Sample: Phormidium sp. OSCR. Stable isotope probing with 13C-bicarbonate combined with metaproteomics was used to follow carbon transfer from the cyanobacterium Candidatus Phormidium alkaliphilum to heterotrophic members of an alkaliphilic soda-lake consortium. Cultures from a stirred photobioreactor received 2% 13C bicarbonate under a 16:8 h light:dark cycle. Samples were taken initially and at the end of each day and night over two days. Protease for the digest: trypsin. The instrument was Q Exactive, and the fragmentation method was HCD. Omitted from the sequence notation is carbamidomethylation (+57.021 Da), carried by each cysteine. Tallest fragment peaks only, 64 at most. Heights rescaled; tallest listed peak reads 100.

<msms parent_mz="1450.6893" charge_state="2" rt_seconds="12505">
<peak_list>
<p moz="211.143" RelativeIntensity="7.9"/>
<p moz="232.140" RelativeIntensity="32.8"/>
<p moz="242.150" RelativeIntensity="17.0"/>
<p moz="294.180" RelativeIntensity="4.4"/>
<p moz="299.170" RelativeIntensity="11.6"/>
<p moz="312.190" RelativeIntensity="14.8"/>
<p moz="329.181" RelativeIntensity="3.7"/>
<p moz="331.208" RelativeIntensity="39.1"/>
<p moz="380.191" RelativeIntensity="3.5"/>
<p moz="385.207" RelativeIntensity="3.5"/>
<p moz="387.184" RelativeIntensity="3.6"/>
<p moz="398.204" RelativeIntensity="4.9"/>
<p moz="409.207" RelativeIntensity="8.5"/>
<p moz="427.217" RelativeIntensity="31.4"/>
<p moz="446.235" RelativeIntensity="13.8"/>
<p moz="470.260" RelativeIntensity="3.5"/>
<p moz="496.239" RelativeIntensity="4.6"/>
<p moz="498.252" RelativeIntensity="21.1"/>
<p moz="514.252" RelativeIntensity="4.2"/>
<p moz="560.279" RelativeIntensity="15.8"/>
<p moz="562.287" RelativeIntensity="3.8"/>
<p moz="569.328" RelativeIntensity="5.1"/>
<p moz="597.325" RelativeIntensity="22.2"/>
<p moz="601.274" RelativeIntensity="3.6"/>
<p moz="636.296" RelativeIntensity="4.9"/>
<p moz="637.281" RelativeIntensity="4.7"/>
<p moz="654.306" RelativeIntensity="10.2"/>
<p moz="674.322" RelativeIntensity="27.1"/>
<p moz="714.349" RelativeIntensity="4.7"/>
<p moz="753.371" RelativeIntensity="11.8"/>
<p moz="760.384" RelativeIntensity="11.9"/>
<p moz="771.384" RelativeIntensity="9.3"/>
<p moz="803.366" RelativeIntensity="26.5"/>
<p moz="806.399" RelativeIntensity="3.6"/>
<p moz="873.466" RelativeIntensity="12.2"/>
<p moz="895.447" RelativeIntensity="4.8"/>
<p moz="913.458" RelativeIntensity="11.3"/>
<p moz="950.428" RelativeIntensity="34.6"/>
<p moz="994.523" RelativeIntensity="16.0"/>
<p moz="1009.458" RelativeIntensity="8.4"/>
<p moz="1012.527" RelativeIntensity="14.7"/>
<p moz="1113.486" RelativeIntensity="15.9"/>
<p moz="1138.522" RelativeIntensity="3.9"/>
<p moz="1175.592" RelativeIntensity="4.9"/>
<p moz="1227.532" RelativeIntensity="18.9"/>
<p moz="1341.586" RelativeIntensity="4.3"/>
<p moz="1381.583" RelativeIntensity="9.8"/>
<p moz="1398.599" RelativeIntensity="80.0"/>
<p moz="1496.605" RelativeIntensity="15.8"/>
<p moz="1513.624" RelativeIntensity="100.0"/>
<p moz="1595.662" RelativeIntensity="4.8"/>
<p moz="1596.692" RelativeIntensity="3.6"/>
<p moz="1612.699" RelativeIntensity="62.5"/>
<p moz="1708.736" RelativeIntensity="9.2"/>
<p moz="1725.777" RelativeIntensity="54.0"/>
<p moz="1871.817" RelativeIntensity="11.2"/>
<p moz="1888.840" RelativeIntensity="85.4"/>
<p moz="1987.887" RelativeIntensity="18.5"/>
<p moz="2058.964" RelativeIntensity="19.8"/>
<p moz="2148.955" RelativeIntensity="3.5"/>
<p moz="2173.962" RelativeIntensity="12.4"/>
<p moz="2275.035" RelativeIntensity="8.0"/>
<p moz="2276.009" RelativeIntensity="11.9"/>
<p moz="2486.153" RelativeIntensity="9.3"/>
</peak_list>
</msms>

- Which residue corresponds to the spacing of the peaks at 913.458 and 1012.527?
  Observed 99.069, residue mass 99.068, matched to valine (V).

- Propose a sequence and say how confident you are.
  LQSSPLTDAVYLVDGNNYFENNDVGR
Estimated probability: 99%
Lower-ranked matches: none in contention

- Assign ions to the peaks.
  {"y2 +GR": 232.140, "y3 +V": 331.208, "y4 +D": 446.235, "y5 +N": 560.279, "y6 +N": 674.322, "y7 +E": 803.366, "y8 +F": 950.428, "y9 +Y": 1113.486, "y10 +N": 1227.532, "y11 +N": 1341.586, "y12 +G": 1398.599, "y13 +D": 1513.624, "y14 +V": 1612.699, "y15 +L": 1725.777, "y16 +Y": 1888.840, "y17 +V": 1987.887, "y18 +A": 2058.964, "y19 +D": 2173.962, "y20 +T": 2275.035, "b2 +LQ": 242.150, "b3 +S": 329.181, "b9": 913.458, "b10 +V": 1012.527, "b11 +Y": 1175.592, "y12-NH3": 1381.583, "y13-NH3": 1496.605, "y14-NH3": 1595.662, "y15-NH3": 1708.736, "y16-NH3": 1871.817, "b4-H2O": 398.204, "b5-NH3": 496.239, "b9-H2O": 895.447, "b10-H2O": 994.523, "internal PL": 211.143, "internal PLT-H2O": 294.180, "internal PLT": 312.190, "internal SSPL": 385.207, "internal TDAV": 387.184, "internal PLTD": 427.217, "internal PLTDA": 498.252, "internal PLTDAV": 597.325}

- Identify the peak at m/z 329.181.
  The ion b3 accounts for m/z 329.181: the first 3 residues (LQS), charge 1+.